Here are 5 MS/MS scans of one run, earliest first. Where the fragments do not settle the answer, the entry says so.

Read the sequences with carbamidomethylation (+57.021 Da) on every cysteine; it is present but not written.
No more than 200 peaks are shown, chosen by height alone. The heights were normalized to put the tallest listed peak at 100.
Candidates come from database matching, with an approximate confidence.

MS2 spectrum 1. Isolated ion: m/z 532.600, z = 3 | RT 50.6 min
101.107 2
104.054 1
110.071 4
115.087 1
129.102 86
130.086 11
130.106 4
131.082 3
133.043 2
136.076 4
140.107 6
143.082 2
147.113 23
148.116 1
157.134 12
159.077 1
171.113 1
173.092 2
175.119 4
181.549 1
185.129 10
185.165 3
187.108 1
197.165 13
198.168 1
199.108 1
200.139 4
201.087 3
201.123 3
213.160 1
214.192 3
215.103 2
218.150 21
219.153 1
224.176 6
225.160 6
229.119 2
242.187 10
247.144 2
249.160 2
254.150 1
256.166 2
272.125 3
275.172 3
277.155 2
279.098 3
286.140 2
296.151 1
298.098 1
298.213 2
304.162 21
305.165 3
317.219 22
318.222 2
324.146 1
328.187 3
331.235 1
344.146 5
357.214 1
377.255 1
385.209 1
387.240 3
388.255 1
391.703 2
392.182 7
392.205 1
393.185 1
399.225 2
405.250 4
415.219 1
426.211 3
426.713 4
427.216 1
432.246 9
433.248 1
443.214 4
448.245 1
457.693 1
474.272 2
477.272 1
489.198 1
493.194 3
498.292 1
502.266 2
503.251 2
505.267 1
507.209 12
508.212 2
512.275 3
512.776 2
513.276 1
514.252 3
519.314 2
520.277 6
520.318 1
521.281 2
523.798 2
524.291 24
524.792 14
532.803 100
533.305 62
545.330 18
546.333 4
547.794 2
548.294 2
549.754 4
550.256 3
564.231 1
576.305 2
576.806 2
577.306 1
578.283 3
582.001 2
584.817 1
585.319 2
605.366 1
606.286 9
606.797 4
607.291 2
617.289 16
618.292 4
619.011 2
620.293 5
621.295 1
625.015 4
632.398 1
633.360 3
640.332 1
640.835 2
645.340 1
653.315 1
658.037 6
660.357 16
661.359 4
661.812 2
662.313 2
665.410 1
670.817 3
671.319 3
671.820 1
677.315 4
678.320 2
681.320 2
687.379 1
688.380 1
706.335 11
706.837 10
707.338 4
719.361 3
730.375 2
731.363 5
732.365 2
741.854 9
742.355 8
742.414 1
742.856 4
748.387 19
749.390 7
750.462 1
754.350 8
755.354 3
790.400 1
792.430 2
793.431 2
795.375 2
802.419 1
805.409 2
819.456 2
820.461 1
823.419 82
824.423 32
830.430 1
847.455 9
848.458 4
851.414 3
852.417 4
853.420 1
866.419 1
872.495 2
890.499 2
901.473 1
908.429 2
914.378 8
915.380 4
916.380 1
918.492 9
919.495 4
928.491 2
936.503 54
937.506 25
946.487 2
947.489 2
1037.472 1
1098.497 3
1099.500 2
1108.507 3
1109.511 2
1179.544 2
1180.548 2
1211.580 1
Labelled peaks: 175.119 = y1; 304.162 = y2; 617.289 = y5; 754.350 = y6; 914.378 = y7; 457.693 = y7^2; 1098.497 = y8; 549.754 = y8^2; 1211.580 = y9; 670.817 = y10^2; 706.335 = y11^2; 741.854 = y12^2; 185.129 = b2; 256.166 = b3; 385.209 = b4; 498.292 = b5; 661.812 = y10-H2O^2; 157.134 = a2; 357.214 = a4; 110.071 = immonium H; 133.043 = immonium C(cam); 305.165 = y2 M+1; 550.256 = y8^2 M+1; 618.292 = y5 M+1; 662.313 = y10-H2O^2 M+1; 671.319 = y10^2 M+1; 671.820 = y10^2 M+2; 706.837 = y11^2 M+1; 707.338 = y11^2 M+2; 742.355 = y12^2 M+1; 742.856 = y12^2 M+2; 755.354 = y6 M+1; 915.380 = y7 M+1; 916.380 = y7 M+2; 1099.500 = y8 M+1
Leading candidate: IAAELK(prop)CHPTDER
How sure: very likely
Matched intensity: 15%
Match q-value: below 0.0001
Precursor neutral mass: 1594.778 Da
Order taken from the database: P9-D11

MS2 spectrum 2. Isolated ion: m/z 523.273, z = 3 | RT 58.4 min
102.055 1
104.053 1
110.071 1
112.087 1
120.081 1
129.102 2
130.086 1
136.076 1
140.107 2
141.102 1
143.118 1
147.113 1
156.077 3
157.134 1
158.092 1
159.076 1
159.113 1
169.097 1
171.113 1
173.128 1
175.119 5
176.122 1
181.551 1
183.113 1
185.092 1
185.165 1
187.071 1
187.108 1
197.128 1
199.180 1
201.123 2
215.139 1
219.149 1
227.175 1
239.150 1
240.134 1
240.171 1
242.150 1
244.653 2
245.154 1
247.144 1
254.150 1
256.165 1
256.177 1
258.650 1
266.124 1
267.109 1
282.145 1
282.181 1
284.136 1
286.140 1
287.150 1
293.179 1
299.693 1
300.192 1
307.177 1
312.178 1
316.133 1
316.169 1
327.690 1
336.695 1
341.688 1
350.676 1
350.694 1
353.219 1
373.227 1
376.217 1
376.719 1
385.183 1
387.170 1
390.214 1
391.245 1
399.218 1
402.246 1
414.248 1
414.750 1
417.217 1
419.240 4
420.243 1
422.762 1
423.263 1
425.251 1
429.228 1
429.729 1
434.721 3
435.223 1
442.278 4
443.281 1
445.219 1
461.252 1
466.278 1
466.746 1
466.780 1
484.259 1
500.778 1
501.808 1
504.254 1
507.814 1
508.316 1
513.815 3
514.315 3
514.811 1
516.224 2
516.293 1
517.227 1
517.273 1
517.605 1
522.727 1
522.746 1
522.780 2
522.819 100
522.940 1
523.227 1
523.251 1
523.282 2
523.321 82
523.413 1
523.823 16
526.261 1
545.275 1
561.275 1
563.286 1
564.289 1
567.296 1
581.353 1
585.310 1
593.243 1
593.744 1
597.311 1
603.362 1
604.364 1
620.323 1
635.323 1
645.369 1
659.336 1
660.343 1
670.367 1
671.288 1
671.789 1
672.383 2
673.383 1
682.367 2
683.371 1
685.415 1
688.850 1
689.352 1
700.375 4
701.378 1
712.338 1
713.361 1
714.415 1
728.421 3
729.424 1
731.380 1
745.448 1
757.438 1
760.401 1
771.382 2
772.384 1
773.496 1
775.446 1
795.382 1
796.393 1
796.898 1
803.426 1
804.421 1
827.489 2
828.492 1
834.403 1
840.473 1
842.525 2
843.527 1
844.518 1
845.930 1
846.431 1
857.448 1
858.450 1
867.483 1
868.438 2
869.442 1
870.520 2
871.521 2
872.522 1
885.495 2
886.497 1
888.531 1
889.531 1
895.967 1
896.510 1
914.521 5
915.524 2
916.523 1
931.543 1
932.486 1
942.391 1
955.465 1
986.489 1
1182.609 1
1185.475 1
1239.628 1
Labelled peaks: 156.077 = y1; 284.136 = y2; 385.183 = y3; 516.224 = y4; 350.676 = y5^2; 771.382 = y6; 868.438 = y7; 434.721 = y7^2; 955.465 = y8; 256.177 = b2; 419.240 = b3; 516.293 = b4; 258.650 = b4^2; 307.177 = b5^2; 700.375 = b6; 350.694 = b6^2; 399.218 = b7^2; 266.124 = y2-H2O; 267.109 = y2-NH3; 239.150 = b2-NH3; 120.081 = b2-NH3^2; 682.367 = b6-H2O; 341.688 = b6-H2O^2; 390.214 = b7-H2O^2; 391.245 = a3; 672.383 = a6; 517.273 = parent-H2O^3; 282.145 = int PPS; 353.219 = int PAK(prop); 417.217 = int K(prop)MT; 484.259 = int PAK(prop)M; 545.275 = int K(prop)MTQ; 585.310 = int PAK(prop)MT; 713.361 = int PAK(prop)MTQ; 104.053 = immonium M; 110.071 = immonium H; 112.087 = immonium R-NH3; 136.076 = immonium Y; 420.243 = b3 M+1; 435.223 = y7^2 M+1; 517.227 = y4 M+1; 517.605 = parent-H2O^3 M+1; 673.383 = a6 M+1; 683.371 = b6-H2O M+1; 701.378 = b6 M+1; 772.384 = y6 M+1; 869.442 = y7 M+1
Leading candidate: VRYPPSPAK(prop)MTQH
How sure: very likely
Matched intensity: 13%
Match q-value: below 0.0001
Precursor neutral mass: 1566.797 Da
Order taken from the database: V1-R2

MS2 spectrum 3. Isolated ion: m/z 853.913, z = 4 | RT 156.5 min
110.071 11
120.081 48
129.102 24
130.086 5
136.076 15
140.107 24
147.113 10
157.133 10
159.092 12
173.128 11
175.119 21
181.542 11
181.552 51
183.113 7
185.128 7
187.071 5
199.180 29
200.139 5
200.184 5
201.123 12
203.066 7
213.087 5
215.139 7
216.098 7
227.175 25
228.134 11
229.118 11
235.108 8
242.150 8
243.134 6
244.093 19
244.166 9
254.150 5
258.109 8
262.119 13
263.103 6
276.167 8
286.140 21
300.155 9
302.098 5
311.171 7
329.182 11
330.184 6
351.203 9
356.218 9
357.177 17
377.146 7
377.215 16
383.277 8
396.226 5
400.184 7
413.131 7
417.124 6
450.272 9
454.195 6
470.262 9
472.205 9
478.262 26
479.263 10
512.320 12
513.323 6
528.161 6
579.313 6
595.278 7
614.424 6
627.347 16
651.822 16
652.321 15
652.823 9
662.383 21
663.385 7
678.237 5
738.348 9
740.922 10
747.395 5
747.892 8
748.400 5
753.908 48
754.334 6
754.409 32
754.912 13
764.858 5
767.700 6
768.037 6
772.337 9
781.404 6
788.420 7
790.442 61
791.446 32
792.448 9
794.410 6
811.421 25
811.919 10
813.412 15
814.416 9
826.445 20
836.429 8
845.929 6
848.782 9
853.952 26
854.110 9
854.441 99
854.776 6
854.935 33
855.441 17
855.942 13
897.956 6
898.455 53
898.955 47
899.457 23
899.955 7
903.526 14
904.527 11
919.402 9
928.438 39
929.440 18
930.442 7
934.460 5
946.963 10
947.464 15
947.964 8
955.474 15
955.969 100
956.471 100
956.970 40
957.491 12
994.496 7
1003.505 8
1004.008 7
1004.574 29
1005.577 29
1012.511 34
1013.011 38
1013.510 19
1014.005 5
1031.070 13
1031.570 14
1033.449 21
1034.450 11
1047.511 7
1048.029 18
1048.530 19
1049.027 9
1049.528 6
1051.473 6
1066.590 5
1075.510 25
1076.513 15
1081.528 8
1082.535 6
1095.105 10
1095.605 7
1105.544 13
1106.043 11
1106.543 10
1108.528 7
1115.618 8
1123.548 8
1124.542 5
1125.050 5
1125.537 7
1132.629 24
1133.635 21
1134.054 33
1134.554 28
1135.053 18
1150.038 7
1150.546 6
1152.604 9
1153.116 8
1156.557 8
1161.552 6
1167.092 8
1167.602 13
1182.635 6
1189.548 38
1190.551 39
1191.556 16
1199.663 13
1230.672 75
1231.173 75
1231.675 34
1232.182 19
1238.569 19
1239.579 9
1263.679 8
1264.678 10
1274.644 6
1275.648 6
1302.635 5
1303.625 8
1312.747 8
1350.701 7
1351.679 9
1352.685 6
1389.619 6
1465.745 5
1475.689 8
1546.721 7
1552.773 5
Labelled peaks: nothing assigned
Leading candidate: not identified
Precursor neutral mass: 3411.623 Da

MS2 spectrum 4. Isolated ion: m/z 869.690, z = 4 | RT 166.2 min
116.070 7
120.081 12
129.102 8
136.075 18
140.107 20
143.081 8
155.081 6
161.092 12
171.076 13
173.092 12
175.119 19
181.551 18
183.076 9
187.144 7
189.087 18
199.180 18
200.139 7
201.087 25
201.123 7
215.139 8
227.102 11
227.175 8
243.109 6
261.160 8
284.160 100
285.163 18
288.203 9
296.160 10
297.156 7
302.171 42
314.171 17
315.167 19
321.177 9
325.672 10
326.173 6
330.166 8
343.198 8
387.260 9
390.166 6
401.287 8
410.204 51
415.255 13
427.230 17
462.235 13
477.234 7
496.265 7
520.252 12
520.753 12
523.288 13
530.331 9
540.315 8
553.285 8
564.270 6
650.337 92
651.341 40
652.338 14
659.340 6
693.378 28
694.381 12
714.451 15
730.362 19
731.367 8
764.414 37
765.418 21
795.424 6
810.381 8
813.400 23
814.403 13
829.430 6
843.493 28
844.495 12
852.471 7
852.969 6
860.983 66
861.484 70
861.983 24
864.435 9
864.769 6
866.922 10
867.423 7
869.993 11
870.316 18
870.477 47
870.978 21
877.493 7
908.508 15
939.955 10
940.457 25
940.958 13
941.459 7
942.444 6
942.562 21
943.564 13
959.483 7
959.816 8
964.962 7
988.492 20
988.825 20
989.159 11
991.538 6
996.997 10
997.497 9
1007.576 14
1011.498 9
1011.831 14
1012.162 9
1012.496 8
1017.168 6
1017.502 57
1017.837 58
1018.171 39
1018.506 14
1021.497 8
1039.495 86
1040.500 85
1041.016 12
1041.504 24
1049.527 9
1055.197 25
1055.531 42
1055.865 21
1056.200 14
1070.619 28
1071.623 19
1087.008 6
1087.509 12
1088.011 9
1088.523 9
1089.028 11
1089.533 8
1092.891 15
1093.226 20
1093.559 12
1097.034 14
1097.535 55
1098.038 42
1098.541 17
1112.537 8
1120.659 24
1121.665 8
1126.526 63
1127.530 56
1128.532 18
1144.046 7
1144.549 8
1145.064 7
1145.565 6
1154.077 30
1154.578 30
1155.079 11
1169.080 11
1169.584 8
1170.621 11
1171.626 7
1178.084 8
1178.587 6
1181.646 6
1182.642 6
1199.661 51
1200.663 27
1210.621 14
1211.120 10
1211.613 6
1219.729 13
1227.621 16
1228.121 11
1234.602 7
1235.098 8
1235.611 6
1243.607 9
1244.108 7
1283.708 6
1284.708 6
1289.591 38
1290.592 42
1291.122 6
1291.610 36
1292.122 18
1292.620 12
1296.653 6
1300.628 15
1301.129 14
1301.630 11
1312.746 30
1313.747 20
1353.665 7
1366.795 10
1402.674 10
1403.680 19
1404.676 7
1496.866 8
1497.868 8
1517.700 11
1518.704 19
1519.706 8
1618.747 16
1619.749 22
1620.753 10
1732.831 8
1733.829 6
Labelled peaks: nothing assigned
Leading candidate: none found
Precursor neutral mass: 3474.731 Da

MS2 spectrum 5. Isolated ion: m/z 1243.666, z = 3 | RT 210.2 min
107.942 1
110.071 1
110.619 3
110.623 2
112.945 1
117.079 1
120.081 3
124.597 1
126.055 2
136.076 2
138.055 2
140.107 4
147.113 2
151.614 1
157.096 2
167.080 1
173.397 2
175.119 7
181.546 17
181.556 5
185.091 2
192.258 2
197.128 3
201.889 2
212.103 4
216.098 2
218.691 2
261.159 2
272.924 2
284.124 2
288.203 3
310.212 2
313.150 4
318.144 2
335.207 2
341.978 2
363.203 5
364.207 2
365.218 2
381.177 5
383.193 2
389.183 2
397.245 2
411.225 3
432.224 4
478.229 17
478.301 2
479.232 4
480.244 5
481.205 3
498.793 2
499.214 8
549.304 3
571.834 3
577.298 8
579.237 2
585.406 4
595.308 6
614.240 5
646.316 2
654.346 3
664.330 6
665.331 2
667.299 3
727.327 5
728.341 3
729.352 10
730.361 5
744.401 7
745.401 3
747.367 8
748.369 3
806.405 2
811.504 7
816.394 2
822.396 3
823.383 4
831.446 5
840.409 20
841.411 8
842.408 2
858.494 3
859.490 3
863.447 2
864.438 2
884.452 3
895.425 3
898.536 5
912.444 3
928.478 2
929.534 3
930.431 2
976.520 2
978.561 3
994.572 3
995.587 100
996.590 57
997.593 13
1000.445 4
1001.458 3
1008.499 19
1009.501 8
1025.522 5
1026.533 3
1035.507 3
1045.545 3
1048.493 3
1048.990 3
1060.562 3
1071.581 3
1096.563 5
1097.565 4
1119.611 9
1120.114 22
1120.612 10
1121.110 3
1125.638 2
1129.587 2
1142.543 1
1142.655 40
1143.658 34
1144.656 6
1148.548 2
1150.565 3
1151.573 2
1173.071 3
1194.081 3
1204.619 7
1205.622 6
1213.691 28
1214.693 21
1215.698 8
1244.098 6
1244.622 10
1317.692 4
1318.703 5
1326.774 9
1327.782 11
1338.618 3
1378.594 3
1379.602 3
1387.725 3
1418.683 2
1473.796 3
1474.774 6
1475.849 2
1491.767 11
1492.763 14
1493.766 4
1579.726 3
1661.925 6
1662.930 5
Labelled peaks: 175.119 = y1; 288.203 = y2; 585.406 = y4; 811.504 = y6; 898.536 = y7; 995.587 = y8; 1142.655 = y9; 571.834 = y9^2; 1213.691 = y10; 1326.774 = y11; 1661.925 = y14; 1119.611 = y20^2; 654.346 = b6; 840.409 = b8; 1008.499 = b10; 1204.619 = b12; 1317.692 = b13; 1491.767 = b15; 978.561 = y8-NH3; 1125.638 = y9-NH3; 822.396 = b8-H2O; 823.383 = b8-NH3; 157.096 = int SP-CO; 167.080 = int SP-H2O; 185.091 = int SP; 197.128 = int PV; 212.103 = int PN; 216.098 = int NT; 261.159 = int FL; 284.124 = int GEP; 310.212 = int PVL; 313.150 = int PNT; 363.203 = int PPPA; 365.218 = int PAPV; 381.177 = int PPAD; 383.193 = int PADV; 397.245 = int PVLS; 411.225 = int PEK(prop); 478.229 = int PPPAD; 478.301 = int PAPVL; 480.244 = int PPADV; 499.214 = int PNTGE; 577.298 = int PPPADV; 595.308 = int PSPEK(prop); 120.081 = immonium F; 364.207 = int PPPA M+1; 479.232 = int PPPAD M+1; 841.411 = b8 M+1; 842.408 = b8 M+2; 996.590 = y8 M+1; 997.593 = y8 M+2; 1009.501 = b10 M+1; 1120.114 = y20^2 M+1; 1120.612 = y20^2 M+2; 1121.110 = y20^2 M+3; 1143.658 = y9 M+1; 1144.656 = y9 M+2; 1205.622 = b12 M+1; 1214.693 = y10 M+1; 1215.698 = y10 M+2; 1318.703 = b13 M+1; 1327.782 = y11 M+1; 1492.763 = b15 M+1; 1493.766 = b15 M+2; 1662.930 = y14 M+1
Leading candidate: ILDPNTGEPAPVLSSPPPADVSTFLAFPSPEK(prop)LLR
How sure: toss-up
Precursor neutral mass: 3727.976 Da

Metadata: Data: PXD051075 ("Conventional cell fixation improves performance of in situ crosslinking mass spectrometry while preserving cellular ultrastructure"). Species listed for the study: Escherichia coli and Homo sapiens. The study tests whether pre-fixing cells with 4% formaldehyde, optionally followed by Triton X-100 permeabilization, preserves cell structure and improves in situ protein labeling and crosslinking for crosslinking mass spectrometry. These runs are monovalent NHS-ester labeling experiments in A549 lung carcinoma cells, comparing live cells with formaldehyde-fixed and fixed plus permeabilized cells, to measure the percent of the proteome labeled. Experimental condition: strain: A549; material: cells; treatment: no fixation; dose: 1 mM labeling reagent; time: 30 min labeling; medium: Ham's F-12K with 10% FBS. Protease used: trypsin. Measured on Orbitrap Eclipse (HCD).